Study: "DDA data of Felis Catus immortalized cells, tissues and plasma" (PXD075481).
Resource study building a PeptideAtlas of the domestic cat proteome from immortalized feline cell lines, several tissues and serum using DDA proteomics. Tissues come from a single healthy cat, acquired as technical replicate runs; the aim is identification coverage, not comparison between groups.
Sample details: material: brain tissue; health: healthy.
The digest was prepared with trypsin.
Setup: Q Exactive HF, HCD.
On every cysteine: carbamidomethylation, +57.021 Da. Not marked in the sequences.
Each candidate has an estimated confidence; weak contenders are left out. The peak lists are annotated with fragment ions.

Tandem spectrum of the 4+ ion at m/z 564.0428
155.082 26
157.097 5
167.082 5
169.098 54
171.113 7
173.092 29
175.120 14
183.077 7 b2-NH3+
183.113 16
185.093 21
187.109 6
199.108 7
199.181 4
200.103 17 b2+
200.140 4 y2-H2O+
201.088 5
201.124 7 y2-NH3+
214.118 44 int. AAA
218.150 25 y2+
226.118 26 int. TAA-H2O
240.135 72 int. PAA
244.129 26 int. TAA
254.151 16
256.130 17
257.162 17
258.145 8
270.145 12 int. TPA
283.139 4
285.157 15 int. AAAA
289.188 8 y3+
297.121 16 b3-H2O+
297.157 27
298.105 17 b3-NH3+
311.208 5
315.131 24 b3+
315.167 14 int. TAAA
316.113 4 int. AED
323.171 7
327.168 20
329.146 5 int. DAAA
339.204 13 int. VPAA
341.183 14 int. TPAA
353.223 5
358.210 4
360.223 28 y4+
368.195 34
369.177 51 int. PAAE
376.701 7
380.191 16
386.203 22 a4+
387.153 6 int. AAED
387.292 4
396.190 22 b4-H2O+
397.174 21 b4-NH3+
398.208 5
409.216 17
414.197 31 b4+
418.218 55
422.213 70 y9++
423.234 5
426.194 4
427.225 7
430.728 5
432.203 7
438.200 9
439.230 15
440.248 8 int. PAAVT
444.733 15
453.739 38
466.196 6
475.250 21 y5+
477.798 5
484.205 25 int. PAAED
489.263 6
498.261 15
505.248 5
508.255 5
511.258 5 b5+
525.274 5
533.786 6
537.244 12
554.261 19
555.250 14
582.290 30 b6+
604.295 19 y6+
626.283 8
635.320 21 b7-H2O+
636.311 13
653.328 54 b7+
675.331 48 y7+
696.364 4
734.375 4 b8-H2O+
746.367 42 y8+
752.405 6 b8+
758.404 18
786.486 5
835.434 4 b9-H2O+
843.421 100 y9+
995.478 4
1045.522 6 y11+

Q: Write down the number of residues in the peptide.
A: It contains 25 residues.

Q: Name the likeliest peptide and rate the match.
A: QADVPAAVTAAAAATTPAAEDAAAK
Estimated probability: 99%

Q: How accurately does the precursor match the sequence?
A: The computed m/z is 564.0394; the error is therefore +6.0 ppm.